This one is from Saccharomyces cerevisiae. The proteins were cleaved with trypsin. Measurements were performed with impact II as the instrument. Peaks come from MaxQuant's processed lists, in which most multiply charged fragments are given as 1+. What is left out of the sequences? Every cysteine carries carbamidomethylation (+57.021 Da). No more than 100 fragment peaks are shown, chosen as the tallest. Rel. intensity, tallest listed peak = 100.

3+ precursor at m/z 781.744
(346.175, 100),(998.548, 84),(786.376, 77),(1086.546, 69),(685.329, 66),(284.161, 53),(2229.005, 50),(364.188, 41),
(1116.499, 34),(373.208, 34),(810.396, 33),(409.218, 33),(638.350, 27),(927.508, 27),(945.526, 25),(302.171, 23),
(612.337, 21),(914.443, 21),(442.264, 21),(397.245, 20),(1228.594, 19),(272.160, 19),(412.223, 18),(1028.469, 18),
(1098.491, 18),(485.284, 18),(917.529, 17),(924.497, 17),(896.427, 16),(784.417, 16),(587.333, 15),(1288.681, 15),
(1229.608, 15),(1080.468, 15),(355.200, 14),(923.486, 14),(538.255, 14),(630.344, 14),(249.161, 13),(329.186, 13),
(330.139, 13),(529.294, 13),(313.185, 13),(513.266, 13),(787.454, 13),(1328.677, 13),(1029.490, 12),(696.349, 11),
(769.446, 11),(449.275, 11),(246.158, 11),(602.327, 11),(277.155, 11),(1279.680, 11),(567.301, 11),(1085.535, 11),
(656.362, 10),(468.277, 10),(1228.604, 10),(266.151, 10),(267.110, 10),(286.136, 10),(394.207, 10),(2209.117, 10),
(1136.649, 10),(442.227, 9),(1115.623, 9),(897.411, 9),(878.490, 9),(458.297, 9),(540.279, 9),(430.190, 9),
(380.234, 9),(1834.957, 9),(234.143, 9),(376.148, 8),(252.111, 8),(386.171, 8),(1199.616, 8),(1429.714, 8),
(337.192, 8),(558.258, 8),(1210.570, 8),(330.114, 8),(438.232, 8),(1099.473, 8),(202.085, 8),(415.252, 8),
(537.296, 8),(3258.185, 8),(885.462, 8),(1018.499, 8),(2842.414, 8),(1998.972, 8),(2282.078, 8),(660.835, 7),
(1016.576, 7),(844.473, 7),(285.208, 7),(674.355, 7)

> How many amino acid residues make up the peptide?
22 amino acid residues.

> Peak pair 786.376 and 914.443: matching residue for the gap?
They sit 128.067 apart, and that matches glutamine (Q) (residue mass 128.059).

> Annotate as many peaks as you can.
998.55 (b11-H2O), 786.38 (y6), 685.33 (y5), 284.16 (b3-H2O), 373.21 (TSIA internal), 409.22 (y3), 927.51 (b10-H2O), 945.53 (b10), 302.17 (b3), 914.44 (y7), 397.25 (b4-H2O), 1228.59 (y10), 272.16 (SIA internal), 1028.47 (y8), 1098.49 (y9-NH3), 917.53 (a10), 896.43 (y7-H2O), 587.33 (b6), 538.26 (y4), 330.14 (SNQ internal), 787.45 (b8), 769.45 (b8-H2O), 246.16 (y2), 656.36 (b7-H2O), 468.28 (b5-H2O), 1115.62 (b12), 897.41 (y7-NH3), 558.26 (y9²⁺), 1210.57 (y10-H2O), 415.25 (b4), 1016.58 (b11), 844.47 (b9)

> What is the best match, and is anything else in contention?
ITSIATSLGTAVISNQTFEYAR
Certainty: 99%

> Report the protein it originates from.
Catabolic L-serine/threonine dehydratase (CHA1, P25379), residues 230 to 251.

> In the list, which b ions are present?
b3, b4, b6, b8, b9, b10, b11 and b12.

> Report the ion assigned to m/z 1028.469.
The ion y8 accounts for m/z 1028.469: the last 8 residues (NQTFEYAR), charge 1+.